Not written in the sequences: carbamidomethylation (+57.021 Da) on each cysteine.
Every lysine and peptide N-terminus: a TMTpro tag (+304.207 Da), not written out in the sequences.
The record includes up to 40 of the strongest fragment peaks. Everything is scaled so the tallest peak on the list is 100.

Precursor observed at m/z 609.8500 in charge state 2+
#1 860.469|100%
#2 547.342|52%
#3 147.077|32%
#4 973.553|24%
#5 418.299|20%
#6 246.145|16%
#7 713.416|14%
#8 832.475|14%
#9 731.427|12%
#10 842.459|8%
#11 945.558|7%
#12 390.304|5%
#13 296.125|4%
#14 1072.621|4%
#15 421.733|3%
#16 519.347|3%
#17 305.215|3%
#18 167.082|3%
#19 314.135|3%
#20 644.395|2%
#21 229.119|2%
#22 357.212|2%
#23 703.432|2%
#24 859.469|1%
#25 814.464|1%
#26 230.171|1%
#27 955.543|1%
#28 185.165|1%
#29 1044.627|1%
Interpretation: IEPSEIVQ
P(correct): 99%
Competing matches: n/a
Modifications: only the fixed ones; Calculated mass: 1217.6828 Da; Mass error: +2.2 ppm; Organism: Mus musculus; Observed mass: 1217.685 Da; Termini: one end was not made by the enzyme
Peak identities:
147.077,y(1)
229.119,y(2)-NH3
246.145,y(2)
296.125,internal EPS-H2O
305.215,tag ion
314.135,internal EPS
390.304,a(1)
418.299,b(1)
519.347,a(2)
547.342,b(2)
644.395,b(3)
703.432,a(4)
713.416,b(4)-H2O
731.427,b(4)
832.475,a(5)
842.459,b(5)-H2O
860.469,b(5)
945.558,a(6)
955.543,b(6)-H2O
973.553,b(6)
1044.627,a(7)
1072.621,b(7)

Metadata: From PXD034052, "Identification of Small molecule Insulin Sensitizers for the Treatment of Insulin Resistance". Sample organism: Mus musculus. Sample conditions: multiplex: pooled TMTpro-16plex channels of mixed experimental conditions. Proteins were digested with trypsin. Instrument: Orbitrap Eclipse, HCD.